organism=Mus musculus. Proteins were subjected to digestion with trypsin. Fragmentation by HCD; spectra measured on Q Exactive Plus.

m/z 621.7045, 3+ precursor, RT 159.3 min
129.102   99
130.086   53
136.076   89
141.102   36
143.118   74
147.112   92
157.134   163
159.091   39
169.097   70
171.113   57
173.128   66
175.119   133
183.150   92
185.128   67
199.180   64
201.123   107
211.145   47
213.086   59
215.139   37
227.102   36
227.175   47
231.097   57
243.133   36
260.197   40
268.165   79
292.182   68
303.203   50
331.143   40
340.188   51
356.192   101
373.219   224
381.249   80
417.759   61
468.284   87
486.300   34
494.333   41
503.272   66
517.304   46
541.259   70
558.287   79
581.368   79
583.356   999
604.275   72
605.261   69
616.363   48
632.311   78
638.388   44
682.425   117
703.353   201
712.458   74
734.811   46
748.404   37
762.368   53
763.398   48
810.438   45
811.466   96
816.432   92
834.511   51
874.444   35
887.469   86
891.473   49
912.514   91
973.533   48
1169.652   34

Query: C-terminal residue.
R, arginine.

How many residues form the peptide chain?
It has 18 residues.

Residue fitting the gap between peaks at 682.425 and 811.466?
Measured gap 129.041 versus residue mass 129.043: a match to glutamate (E).

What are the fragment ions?
141.102 is int PA-CO; 143.118 is int AV-CO; 169.097 is int PA; 171.113 is int AV; 173.128 is a2; 175.119 is y1; 183.150 is int PI-CO; 199.180 is int LL-CO; 201.123 is b2; 211.145 is int PI; 213.086 is int TE-H2O; 215.139 is int LT; 227.175 is int LL; 231.097 is int TE; 268.165 is int PAV; 292.182 is y5²⁺; 356.192 is y3-NH3; 373.219 is y3; 381.249 is int PAVL; 468.284 is b5; 486.300 is y4; 494.333 is int PAVLL; 581.368 is b6; 583.356 is y5; 682.425 is y6; 811.466 is y7; 912.514 is y8; 1169.652 is y11

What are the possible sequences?
LSPAVLLSGLTEVPIPTR (very strong)

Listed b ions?
b2, b5 and b6.

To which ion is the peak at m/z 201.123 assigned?
The ion observed at m/z 201.123 is b2. It represents the first 2 residues (LS), charge 1+.

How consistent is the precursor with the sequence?
With a calculated m/z of 621.7032, the error comes to +2.1 ppm.

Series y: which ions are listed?
y1, y3, y4, y5, y6, y7, y8 and y11.